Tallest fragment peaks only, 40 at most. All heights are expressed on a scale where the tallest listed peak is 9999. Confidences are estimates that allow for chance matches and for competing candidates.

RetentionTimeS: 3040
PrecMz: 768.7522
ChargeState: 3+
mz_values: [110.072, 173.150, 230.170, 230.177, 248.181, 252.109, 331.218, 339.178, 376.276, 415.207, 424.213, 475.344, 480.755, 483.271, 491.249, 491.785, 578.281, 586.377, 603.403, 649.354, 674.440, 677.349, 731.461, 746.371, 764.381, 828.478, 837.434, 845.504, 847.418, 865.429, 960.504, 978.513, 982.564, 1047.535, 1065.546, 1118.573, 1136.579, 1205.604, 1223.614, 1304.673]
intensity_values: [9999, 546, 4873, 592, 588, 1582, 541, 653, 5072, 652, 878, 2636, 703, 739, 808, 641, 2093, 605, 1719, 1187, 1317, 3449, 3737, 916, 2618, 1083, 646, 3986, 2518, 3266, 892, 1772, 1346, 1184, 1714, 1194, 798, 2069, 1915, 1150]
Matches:
#1 [TMT6plex]-TC[Carbamidomethyl]SVSTLSASVHNGAQVK[TMT6plex]: 0.99
Modified residues: a TMT 6/10/11-plex tag on the N-terminus, carbamidomethylation on C2 and a TMT 6/10/11-plex tag on K18; Monoisotopic mass: 2303.2309 Da; Precursor mass error: +1.7 ppm; Intensity explained: 94%; Bond coverage: 17 of 17; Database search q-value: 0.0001; Taxon: Homo sapiens
Annotated peaks: 376.276 y1+ | 475.344 y2+ | 603.403 y3+ | 674.440 y4+ | 731.461 y5+ | 845.504 y6+ | 982.564 y7+ | 491.785 y7++ | 331.218 b1+ | 491.249 b2+ | 578.281 b3+ | 677.349 b4+ | 764.381 b5+ | 865.429 b6+ | 978.513 b7+ | 1065.546 b8+ | 1136.579 b9+ | 1223.614 b10+ | 586.377 y3-NH3+ | 828.478 y6-NH3+ | 483.271 y7-NH3++ | 746.371 b5-H2O+ | 847.418 b6-H2O+ | 960.504 b7-H2O+ | 1047.535 b8-H2O+ | 1118.573 b9-H2O+ | 1205.604 b10-H2O+ | 1304.673 b11-H2O+ | 649.354 a4+ | 837.434 a6+ | 252.109 internal-HN | 110.072 immonium H | 230.170 intact tag

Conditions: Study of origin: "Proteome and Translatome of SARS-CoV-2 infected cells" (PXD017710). Species: Homo sapiens. Sample conditions: run type: fraction series; material: cells; fraction: 8. The sample was digested using trypsin. Spectra were acquired by HCD fragmentation; the instrument was Q Exactive HF.